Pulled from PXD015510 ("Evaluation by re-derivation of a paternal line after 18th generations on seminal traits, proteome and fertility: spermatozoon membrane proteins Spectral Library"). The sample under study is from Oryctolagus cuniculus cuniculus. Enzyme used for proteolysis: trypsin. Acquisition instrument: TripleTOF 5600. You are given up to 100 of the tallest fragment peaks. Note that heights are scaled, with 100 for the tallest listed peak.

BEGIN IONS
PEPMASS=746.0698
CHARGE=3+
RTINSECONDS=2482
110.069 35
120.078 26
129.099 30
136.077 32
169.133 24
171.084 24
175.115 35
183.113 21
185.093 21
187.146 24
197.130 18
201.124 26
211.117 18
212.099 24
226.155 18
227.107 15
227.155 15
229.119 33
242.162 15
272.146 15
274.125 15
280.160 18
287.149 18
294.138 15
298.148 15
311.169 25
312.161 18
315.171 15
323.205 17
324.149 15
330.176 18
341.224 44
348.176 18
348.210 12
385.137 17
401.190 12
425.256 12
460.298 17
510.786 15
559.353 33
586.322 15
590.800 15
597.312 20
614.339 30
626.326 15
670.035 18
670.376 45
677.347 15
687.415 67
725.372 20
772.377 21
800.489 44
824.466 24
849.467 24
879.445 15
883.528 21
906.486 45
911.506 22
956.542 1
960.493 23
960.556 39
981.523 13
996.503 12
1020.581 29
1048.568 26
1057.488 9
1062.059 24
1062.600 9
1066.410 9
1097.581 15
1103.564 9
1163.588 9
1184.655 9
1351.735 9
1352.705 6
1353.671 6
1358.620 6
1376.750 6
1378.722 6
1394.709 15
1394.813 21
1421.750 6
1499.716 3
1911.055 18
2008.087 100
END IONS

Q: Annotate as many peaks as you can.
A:
559.353 y5
687.415 y6
800.489 y7
1097.581 y9
849.467 y14++
906.486 y15++
1911.055 y16
2008.087 y17
670.035 y17+++
1062.059 y18++
229.119 b2
670.376 y6-NH3
1376.750 y12-H2O
201.124 a2
311.169 int. PVN
614.339 int. PVNFR
110.069 imm. H
120.078 imm. F

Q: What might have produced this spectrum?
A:
#1 IDPVNFRPLSHC[Carbamidomethyl]LQVTLAR, high, 99%